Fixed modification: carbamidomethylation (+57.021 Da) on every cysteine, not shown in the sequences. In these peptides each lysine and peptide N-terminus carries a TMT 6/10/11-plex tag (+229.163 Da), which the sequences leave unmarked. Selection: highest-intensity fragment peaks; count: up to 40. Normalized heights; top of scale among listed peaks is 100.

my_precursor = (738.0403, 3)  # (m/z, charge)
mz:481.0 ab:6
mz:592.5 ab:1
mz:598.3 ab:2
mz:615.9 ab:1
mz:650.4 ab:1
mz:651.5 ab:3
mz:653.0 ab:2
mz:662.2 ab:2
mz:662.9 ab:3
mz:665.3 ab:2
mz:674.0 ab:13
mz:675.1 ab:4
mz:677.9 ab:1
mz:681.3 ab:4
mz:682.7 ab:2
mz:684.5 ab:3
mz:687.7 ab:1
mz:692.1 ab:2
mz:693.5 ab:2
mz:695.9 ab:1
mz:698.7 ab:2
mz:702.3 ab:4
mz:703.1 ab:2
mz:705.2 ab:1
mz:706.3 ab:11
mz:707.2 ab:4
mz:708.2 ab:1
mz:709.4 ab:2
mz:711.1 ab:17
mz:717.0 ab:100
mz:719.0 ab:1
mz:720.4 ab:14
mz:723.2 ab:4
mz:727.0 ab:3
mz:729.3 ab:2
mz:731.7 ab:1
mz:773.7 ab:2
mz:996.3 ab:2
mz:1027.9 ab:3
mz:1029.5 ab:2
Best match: SSTSRPDAYEHTQM[Oxidation]K
Match probability: 90%
Mods: oxidation on M14
Molecular formula: C87[13C]8H152N24[15N]2O32S
Monoisotopic mass: 2211.0996 Da
From protein: B-cell receptor-associated protein 29 (BCAP29, Q9UHQ4)
Residues: 82-96
Species: Homo sapiens
Precursor neutral mass: 2211.099 Da
Order not fixed by the main ion series: S1-P6, A8-E10, H11-T12, Q13-K15
Interpreted peaks: 651.5 (y3), 684.5 (y9^2+), 481.0 (b7^2+), 662.2 (b10^2+), 720.4 (a5)

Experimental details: This one is from Homo sapiens. Conditions of this sample: run type: fraction series; material: hiPSC-derived pancreatic endocrine cells and adult pancreatic islets (mixed in TMT pool); extract: basic pH reversed-phase peptide fraction. Peptides were produced with trypsin as the protease. Which instrument and fragmentation? Orbitrap Fusion and CID. Fragment masses are of low resolution, good to about 0.5 m/z.